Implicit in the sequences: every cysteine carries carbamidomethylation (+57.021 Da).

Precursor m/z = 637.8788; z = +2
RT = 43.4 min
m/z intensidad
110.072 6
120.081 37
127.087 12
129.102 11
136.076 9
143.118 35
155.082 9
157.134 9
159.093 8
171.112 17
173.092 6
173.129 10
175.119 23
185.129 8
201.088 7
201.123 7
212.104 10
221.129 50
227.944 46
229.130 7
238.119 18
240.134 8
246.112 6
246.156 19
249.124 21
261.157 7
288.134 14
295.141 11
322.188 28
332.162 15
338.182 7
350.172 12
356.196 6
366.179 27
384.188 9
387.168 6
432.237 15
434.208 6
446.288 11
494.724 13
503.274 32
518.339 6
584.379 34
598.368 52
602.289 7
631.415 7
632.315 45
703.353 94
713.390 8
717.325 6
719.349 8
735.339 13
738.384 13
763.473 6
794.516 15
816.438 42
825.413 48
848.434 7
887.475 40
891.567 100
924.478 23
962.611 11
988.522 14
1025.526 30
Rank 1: GPGTAPPLPLLNK [firm, 99%]
Modifications: none
Monoisotopic mass: 1273.7394 Da
Share of listed intensity explained: 23%
Protein match: Reticulon (Rtn1, A0AAX6NV47)
Residues: 580-592
Organism: Heterocephalus glaber
Observed mass: 1273.743 Da
Residues the ladder does not order: G1-P2, P7-L8, P9-L11, N12-K13
Assigned peaks: {"a(2)": 127.09, "y(1)-H2O": 129.10, "b(2)": 155.08, "b(3)": 212.10, "y(2)": 261.16, "b(4)-H2O": 295.14, "a(5)": 356.20, "b(5)-H2O": 366.18, "b(5)": 384.19, "y(8) 2+": 446.29, "int(PPLPL)": 518.34, "y(5)": 584.38, "int(PPLPLL)": 631.42, "y(7)": 794.52, "y(8)": 891.57, "y(9)": 962.61}

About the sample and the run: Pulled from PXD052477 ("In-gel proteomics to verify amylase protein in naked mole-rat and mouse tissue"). The study's record names Mus musculus and Heterocephalus glaber. Sample conditions: extract: in-gel tryptic digest. Digested with trypsin. How were the spectra acquired? On Orbitrap Exploris 480, using HCD.